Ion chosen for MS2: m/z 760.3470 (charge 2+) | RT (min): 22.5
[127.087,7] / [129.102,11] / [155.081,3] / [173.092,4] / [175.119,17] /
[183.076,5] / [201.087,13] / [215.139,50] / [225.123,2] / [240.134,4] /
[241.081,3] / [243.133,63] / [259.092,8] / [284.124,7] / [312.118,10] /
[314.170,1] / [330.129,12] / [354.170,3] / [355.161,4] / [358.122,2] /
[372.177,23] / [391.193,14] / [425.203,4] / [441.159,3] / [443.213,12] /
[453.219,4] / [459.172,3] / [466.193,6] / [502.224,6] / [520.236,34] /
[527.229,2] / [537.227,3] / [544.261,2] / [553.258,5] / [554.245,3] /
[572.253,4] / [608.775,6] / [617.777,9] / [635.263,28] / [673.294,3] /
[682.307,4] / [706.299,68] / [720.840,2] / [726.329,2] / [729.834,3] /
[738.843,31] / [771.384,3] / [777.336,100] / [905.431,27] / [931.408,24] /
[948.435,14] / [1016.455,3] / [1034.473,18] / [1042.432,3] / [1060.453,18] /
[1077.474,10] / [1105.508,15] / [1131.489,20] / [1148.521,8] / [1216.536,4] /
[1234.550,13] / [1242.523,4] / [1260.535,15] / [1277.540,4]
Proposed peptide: LEEAEK[+43.0058]AADESER (good, 85%) / [+43.0058]-LEEAEKAADESER (speculative, 15%)
The site of the modification is ambiguous.
Precursor error: -0.2 ppm | Bonds covered: 11 of 12 | Residues the ladder does not order: L1-E2
Fragment ions under the best match: 777.34 (y7) | 706.30 (y6) | 243.13 (b2) | 215.14 (a2) | 520.24 (y4) | 635.26 (y5) | 931.41 (y8-17) | 372.18 (b3) | 1131.49 (y10-17) | 1060.45 (y9-17) | 175.12 (y1) | 1260.54 (y11-17) | 948.44 (y8) | 391.19 (y3) | 201.09 (int(EA)) | 330.13 (int(EEA)) | 443.21 (b4) | 312.12 (int(EEA-18)) | 1077.47 (y9) | 259.09 (int(EE)) | 1148.52 (y10) | 608.78 (b11^2) | 502.22 (y4-18) | 183.08 (int(EA-18)) | 572.25 (b5) | 173.09 (int(EA-28)) | 1216.54 (b11) | 425.20 (b4-18) | 459.17 (int(EEAE)) | 673.29 (b12^2) | 241.08 (int(EE-18)) | 354.17 (b3-18) | 554.25 (b5-18) | 726.33 (b6-17) | 544.26 (a5) | 225.12 (b2-18)

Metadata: Sample: Homo sapiens. Conditions of this sample: material: saphenous vein tissue; clinical group: varicose vein; extract: 0.5 M NaCl extract. The digestion used trypsin. Peptide fragmentation: HCD.